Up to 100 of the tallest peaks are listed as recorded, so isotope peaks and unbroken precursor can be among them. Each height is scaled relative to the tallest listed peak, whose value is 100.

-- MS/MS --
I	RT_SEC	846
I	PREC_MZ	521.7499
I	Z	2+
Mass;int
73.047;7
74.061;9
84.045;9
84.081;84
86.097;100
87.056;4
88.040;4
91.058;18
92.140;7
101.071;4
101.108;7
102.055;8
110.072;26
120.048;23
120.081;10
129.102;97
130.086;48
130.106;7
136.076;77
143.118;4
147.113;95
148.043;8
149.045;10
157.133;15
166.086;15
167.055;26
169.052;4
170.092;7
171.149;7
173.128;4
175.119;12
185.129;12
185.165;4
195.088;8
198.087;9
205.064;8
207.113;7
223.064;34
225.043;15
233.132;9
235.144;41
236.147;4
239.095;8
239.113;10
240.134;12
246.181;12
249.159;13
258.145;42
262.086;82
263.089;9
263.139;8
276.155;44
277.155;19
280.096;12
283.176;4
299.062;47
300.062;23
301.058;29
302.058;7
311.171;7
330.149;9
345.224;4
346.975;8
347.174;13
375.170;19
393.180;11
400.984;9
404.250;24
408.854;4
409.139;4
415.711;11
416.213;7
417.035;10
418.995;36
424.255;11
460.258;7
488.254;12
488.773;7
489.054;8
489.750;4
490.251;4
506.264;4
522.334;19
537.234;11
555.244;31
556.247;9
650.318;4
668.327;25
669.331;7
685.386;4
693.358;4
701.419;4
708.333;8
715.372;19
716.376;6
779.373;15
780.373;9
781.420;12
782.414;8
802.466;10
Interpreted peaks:
ion	m/z
E-18 immonium	84.045
K-17 immonium	84.081
L/I immonium	86.097
a2	87.056
K immonium	101.108
E immonium	102.055
y1-18	129.102
y1-17	130.086
y1-18 isotope	130.106
y1	147.113
b3-64	198.087
y2-18	258.145
b3	262.086
b3 isotope	263.089
y2	276.155
b4-64	311.171
a4	347.174
b4	375.170
int LC(+47.98)K	393.180
y3	404.250
int C(+47.98)KE	409.139
b5-64	424.255
a5	460.258
b5	488.254
prec-64^2+	489.750
prec-64^2+ isotope	490.251
int ILC(+47.98)K	506.264
y4-18	537.234
y4	555.244
y4 isotope	556.247
y5-18	650.318
y5	668.327
y5 isotope	669.331
y6	781.420
Interpretation: GGM(+15.99)ILC(+47.98)KEK
Certainty: strong
Mods: oxidation on M3 and trioxidation on C6
Monoisotopic mass: 1041.4835 Da
Mass error: +1.7 ppm
Intensity explained: 50%
Bond coverage: 6 of 8
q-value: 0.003
Protein's organism: Thermoclostridium stercorarium
Order taken from the database: G1-M3

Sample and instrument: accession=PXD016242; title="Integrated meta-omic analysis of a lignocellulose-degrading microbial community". Recorded for this sample: organism: SEM1b microbial consortium (Ruminiclostridium thermocellum, Coprothermobacter proteolyticus, Methanothermobacter thermautotrophicus and others); material: cells from culture; medium: spruce cellulose medium; time: 23 h. Cleavage enzyme: trypsin. Instrument used: Q Exactive. Fragmentation used: HCD.